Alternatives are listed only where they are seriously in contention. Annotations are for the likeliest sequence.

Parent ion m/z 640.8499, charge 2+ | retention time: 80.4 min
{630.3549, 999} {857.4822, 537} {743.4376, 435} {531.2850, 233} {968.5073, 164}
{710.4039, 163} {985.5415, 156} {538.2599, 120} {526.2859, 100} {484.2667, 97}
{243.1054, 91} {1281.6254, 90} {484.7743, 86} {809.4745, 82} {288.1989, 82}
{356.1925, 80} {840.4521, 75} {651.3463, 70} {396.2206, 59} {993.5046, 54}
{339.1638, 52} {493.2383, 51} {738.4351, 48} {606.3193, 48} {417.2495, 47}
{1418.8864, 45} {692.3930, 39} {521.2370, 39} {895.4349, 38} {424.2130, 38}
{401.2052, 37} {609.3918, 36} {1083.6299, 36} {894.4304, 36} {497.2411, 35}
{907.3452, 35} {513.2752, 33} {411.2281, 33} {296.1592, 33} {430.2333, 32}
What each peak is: {"y2+": 288.20, "y3+": 417.25, "y4+": 531.29, "y5+": 630.35, "y6+": 743.44, "y7+": 857.48, "y8+": 985.54, "b3+": 296.16, "b4+": 424.21, "b5+": 538.26, "b6+": 651.35, "b9+": 993.50, "y4-H2O+": 513.28, "y7-NH3+": 840.45, "y8-NH3+": 968.51, "y8-H2O++": 484.27, "b5-NH3+": 521.24, "a4+": 396.22, "int. IQN": 356.19}
Top candidate: (-17.03)-QAIQNIVNEIR 0.99
Mods: cyclisation to pyroglutamate on the N-terminus; Matched intensity: 73%; Bond coverage: 7 of 10; Precursor neutral mass: 1279.685 Da; Residues the ladder does not order: Q1-I3, I10-R11

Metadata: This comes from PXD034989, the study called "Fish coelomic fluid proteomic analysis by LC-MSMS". Protease for the digest: trypsin. The measurements were made on timsTOF Pro.